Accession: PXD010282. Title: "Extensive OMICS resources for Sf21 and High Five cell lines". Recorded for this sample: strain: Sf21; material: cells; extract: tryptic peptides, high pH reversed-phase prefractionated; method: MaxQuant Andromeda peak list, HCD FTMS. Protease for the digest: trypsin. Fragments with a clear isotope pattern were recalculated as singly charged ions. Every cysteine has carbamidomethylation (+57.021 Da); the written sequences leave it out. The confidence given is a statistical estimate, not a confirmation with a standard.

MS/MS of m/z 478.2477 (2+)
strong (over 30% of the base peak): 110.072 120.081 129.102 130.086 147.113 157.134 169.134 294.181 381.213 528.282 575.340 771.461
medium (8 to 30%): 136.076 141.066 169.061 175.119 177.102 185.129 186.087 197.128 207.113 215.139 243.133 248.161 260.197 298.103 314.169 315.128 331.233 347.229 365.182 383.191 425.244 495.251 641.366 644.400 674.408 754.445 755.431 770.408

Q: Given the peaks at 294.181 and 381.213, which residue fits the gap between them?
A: The gap comes to 87.032. The residue that fits is serine (S), residue mass 87.032.

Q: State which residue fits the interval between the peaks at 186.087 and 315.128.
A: Spacing 129.041 -> glutamate (E), residue mass 129.043.

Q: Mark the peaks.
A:
147.113	y1
294.181	y2
381.213	y3
528.282	y4
641.366	y5
770.408	y6
186.087	b2
315.128	b3
129.102	y1-H2O
130.086	y1-NH3
169.061	b2-NH3
298.103	b3-NH3
120.081	imm F

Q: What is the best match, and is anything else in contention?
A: ANEIFSFK (very high)

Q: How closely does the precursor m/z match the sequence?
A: The error is -0.2 ppm, given a calculated m/z of 478.2478.

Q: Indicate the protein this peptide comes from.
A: Protein-lysine N-methyltransferase SMYD4 (LOC118271784, A0A9R0D7W6, Spodoptera frugiperda), residues 177 to 184 (other genes whose proteins hold it: 1).

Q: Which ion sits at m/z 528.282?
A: That's y4 at m/z 528.282, in other words the last 4 residues (FSFK), charge 1+.

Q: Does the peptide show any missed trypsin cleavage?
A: Count: 0.